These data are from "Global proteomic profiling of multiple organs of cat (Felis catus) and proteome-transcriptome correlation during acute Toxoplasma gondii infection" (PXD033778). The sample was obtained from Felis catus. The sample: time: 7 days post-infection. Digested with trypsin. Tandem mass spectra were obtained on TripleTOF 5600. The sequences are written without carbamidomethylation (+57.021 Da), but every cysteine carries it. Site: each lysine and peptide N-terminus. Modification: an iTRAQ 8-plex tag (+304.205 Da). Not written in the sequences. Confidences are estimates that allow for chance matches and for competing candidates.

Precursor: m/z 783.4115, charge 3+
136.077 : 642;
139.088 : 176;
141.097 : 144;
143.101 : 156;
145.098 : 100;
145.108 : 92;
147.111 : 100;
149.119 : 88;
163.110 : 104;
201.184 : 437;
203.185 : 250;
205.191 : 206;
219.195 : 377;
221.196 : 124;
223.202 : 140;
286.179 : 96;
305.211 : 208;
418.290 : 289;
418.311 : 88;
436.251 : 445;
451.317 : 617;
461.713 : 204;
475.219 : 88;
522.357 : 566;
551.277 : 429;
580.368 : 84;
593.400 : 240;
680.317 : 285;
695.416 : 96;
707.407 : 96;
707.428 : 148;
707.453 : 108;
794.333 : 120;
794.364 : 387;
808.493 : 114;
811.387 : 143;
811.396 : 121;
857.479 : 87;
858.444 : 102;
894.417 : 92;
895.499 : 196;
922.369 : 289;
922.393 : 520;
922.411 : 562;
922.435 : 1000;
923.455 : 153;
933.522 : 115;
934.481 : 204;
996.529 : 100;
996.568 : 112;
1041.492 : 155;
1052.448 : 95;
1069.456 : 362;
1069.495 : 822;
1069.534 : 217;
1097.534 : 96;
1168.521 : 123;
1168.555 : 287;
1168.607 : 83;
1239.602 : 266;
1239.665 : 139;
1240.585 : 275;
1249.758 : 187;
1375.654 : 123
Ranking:
- MDENQFVAITSTNAAK, near certain
Molecular formula: C87[13C]14H166N26[15N]2O33S
Explained intensity: 43%
Protein's organism: Felis catus
Precursor neutral mass: 2347.213 Da
Peak assignments: y_1 = 451.317, y_2 = 522.357, y_3 = 593.400, y_4 = 707.428, y_5 = 808.493, y_6 = 895.499, y_7 = 996.568, b_1 = 436.251, b_2 = 551.277, b_3 = 680.317, b_4 = 794.364, b_5 = 922.435, b_6 = 1069.495, b_7 = 1168.555, b_8 = 1239.602, b_6-NH3 = 1052.448, a_6 = 1041.492, intact tag = 305.211